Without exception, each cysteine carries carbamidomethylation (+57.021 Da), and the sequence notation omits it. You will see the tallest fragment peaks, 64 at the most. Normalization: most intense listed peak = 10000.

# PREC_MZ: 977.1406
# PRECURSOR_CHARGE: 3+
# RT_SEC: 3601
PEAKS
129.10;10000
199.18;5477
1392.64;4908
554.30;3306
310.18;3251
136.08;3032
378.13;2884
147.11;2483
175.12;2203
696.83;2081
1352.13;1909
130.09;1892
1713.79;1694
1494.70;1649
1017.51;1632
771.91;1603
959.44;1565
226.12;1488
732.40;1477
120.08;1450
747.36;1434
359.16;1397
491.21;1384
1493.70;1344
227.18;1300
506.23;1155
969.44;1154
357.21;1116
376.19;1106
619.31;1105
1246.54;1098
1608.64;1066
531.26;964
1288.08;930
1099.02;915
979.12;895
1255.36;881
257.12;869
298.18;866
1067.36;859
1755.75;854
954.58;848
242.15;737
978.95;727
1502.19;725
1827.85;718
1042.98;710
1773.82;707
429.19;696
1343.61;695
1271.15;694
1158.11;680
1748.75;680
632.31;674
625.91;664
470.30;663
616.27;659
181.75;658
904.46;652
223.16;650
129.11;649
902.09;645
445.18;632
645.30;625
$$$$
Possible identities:
  LIKDDFLQQNGYTPYDRFCPFYK with an M+1 precursor (confidence 75%)
  LIKDDFLQQN(deam)GYTPYDRFCPFYK (confidence 10%)
Species: Homo sapiens | Precursor neutral mass: 2928.400 Da (M+1 peak)
Labelled peaks for the leading candidate:
* 147.11 = y1
* 310.18 = y2
* 554.30 = y4
* 1017.51 = y7
* 1392.64 = y10
* 696.83 = y10^2
* 1493.70 = y11
* 1713.79 = y13
* 1827.85 = y14
* 1099.02 = y17^2
* 227.18 = b2
* 470.30 = b4
* 732.40 = b6
* 129.10 = y1-H2O
* 130.09 = y1-NH3
* 969.44 = y15-H2O^2
* 199.18 = a2
* 242.15 = int. LQ
* 257.12 = int. QQ
* 357.21 = int. IKD
* 359.16 = int. KDD
* 376.19 = int. DFL
* 378.13 = int. DDF
* 491.21 = int. DDFL
* 506.23 = int. KDDF
* 120.08 = Imm-F
* 136.08 = Imm-Y
* 1494.70 = y11+i

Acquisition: The sample derives from Homo sapiens. Experimental condition: clinical group: histologically normal; time: fetal; material: ovary; extract: basic reversed-phase peptide fractionation; method: basic reversed-phase fractionation, LTQ Orbitrap Elite; fraction: 02. Digestion was done with trypsin. The method of fragmentation was HCD.